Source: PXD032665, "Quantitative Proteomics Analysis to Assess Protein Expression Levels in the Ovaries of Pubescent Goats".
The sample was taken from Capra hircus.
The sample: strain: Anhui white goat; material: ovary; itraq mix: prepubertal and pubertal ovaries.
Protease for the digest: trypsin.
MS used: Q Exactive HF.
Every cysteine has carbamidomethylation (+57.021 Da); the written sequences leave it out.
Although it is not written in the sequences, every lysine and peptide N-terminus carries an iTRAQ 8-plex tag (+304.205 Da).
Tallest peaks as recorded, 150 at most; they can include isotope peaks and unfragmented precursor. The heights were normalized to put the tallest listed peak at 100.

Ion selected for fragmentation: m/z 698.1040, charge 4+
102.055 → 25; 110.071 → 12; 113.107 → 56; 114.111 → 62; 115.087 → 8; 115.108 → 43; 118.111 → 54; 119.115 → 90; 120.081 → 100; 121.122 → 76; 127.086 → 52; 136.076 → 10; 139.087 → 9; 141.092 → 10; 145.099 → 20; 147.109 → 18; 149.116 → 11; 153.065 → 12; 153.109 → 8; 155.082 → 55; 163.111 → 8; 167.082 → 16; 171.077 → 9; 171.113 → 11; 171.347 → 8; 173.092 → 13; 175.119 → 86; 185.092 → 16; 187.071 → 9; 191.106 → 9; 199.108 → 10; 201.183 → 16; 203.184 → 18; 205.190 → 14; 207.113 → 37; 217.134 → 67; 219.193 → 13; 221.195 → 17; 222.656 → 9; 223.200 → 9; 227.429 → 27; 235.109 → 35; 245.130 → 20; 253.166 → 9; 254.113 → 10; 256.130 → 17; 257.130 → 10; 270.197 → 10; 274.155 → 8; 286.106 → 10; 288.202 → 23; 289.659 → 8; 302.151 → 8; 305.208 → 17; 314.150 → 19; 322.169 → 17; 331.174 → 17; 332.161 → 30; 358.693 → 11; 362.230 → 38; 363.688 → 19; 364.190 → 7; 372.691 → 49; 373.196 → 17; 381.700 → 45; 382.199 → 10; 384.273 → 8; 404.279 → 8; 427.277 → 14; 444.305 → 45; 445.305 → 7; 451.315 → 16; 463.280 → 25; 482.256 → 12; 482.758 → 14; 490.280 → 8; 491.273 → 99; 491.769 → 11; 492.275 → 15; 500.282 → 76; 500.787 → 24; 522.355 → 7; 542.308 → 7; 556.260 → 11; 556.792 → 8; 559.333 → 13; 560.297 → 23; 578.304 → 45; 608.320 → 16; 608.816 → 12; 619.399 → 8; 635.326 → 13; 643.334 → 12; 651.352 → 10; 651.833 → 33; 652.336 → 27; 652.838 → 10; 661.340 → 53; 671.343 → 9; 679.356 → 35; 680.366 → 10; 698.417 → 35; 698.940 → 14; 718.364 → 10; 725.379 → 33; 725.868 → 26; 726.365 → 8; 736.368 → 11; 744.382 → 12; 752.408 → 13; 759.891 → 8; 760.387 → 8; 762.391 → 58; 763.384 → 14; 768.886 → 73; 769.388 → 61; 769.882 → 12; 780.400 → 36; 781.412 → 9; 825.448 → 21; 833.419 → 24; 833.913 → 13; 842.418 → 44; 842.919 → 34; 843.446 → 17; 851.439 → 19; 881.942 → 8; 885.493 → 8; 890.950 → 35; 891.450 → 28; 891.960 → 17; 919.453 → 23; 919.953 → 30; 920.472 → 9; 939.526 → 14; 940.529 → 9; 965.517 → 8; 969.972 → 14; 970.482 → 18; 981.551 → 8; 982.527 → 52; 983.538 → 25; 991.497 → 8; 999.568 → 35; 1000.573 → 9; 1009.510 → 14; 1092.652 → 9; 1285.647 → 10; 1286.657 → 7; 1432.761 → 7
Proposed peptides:
1. GESTTATGPFSFSSEPTLEDIRR | 99%
PTMs: only the fixed ones; Formula: C113[13C]7H189N32[15N]O43; Calculated mass: 2788.3822 Da; Error: +1.7 ppm; Intensity explained: 68%; Backbone bonds with an ion: 17 of 22; Measured neutral mass: 2788.387 Da
Annotation: 491.273 b2 | 119.115 reporter | 175.119 y1 | 121.122 reporter | 500.282 y8^2 | 768.886 y13^2 | 217.134 int(PF-CO) | 114.111 reporter | 769.388 y13^2 iso1 | 762.391 b5-H2O | 113.107 reporter | 155.082 int(GP) | 118.111 reporter | 661.340 b4-H2O | 127.086 int(GP-CO) | 982.527 y8-NH3 | 444.305 y3 | 578.304 b3 | 842.418 y14^2 | 115.108 reporter | 362.230 b1 | 207.113 int(FS-CO) | 780.400 b5 | 679.356 b4 | 890.950 y15^2 | 235.109 int(FS) | 999.568 y8 | 842.919 y14^2 iso1 | 651.833 y11^2 | 725.379 y12^2 | 919.953 y16^2 iso1 | 332.161 int(PFS) | 891.450 y15^2 iso1 | 652.336 y11^2 iso1 | 463.280 a2 | 983.538 y8-NH3 iso1 | 102.055 immonium E | 500.787 y8^2 iso1 | 833.419 b6-H2O | 919.453 y16^2 | 560.297 b3-H2O | 245.130 int(PF) | 145.099 int(TA-CO) | 851.439 b6 | 314.150 int(PFS-H2O) | 970.482 y17^2 iso1 | 256.130 int(TGP) | 608.320 y10^2 | 492.275 b2 iso1 | 1009.510 b8 | 969.972 y17^2 | 427.277 y3-NH3 | 173.092 int(TA) | 559.333 y4 | 752.408 a5 | 608.816 y10^2 iso1 | 643.334 y11-NH3^2 | 556.260 int(PTLED) | 171.113 int(PT-CO) | 1285.647 y11-NH3 | 199.108 int(PT) | 652.838 y11^2 iso2 | 1000.573 y8 iso1 | 671.343 y5-NH3 | 222.656 y3^2 | 885.493 y7-NH3 | 881.942 y15-H2O^2 | 981.551 y8-H2O | 991.497 b8-H2O | 760.387 y13-NH3^2 | 302.151 int(GPF) | 759.891 y13-H2O^2 | 542.308 y4-NH3 | 1286.657 y11-NH3 iso1 | 445.305 y3 iso1